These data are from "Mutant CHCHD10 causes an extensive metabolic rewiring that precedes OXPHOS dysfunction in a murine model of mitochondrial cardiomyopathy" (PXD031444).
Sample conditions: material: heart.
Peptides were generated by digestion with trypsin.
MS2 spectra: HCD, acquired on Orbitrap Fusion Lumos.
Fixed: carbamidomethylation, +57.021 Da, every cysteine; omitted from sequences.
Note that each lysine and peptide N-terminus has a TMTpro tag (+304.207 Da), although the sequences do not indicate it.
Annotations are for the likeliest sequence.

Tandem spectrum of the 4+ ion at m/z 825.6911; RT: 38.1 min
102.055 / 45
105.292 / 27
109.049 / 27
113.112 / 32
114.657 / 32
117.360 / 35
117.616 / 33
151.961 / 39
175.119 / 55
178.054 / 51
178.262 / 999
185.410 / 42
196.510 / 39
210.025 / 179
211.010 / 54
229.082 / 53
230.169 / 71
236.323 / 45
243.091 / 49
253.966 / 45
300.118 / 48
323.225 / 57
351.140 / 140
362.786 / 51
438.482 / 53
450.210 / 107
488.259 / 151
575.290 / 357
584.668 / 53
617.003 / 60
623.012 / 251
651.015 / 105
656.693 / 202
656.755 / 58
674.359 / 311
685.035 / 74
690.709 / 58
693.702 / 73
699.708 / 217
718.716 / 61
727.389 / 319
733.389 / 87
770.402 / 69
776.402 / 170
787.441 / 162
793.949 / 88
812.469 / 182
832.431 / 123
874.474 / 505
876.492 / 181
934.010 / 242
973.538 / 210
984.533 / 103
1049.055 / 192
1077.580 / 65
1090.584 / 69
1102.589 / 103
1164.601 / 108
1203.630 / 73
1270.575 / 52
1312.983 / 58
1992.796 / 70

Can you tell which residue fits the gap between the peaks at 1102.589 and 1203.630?
Difference 101.041, in line with threonine (T) (residue mass 101.048).

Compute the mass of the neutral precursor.
3298.735 Da, which is the difference m/z − 1.00728 multiplied by 4.

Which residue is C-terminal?
Arginine (R).

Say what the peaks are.
175.119 [y1 +R]; 488.259 [y4 +GQQ]; 575.290 [y5 +S]; 674.359 [y6 +V]; 787.441 [y7 +L]; 874.474 [y8 +S]; 973.538 [y9 +V]; 1102.589 [y10 +E]; 1203.630 [y11 +T]; 812.469 [b9++]; 876.492 [b10++ +Q]; 584.668 [b10+++]; 934.010 [b11++ +D]; 623.012 [b11+++]; 984.533 [b12++ +T]; 656.693 [b12+++]; 1049.055 [b13++ +E]; 699.708 [b13+++]; 733.389 [b14+++ +T]; 776.402 [b15+++ +E]; 1090.584 [b14-H2O++]; 102.055 [immonium E]

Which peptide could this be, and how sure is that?
1) KRQEVSGTEQDTETEVSLVSGQQR: firm, 99%

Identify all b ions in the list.
b9, b10, b11, b12, b13, b14 and b15.

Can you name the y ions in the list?
y1, y4, y5, y6, y7, y8, y9, y10 and y11.

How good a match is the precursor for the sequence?
The calculated m/z equals 825.6885; accordingly, the error equals +3.1 ppm.

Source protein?
Ankyrin-1 (Ank1, Q02357), residues 1644 to 1667.